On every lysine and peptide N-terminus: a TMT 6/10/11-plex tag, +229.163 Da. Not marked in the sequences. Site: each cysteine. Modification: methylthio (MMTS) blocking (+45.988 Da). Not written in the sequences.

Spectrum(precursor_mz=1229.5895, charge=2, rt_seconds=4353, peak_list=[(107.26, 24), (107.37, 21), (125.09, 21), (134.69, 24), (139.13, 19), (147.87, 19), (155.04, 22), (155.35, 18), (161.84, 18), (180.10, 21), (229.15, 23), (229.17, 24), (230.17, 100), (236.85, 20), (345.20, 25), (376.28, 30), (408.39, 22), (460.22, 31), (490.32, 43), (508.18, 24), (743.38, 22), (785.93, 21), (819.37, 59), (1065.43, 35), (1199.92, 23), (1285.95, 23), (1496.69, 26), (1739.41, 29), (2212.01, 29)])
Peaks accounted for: 376.28 (y1), 490.32 (y2), 345.20 (b1), 460.22 (b2), 819.37 (b5), 1065.43 (b7), 230.17 (cleaved tag)
Match: DDLMDMDASQQNLFDNK
Estimated confidence: fairly confident
Precursor mass error: +3.5 ppm; Neutral mass: 2457.164 Da; Residues whose order the peaks leave open: L3-D5, M6-D7, A8-D15

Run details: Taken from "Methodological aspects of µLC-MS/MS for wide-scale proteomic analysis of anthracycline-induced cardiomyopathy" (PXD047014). Sampled organism(s): Oryctolagus cuniculus. Experimental condition: strain: New Zealand White; material: left ventricular myocardium; tmt channels: daunorubicin-treated and saline control, 3 animals each. Digestion of the proteins employed trypsin. MS instrument: Q Exactive | fragmentation: HCD.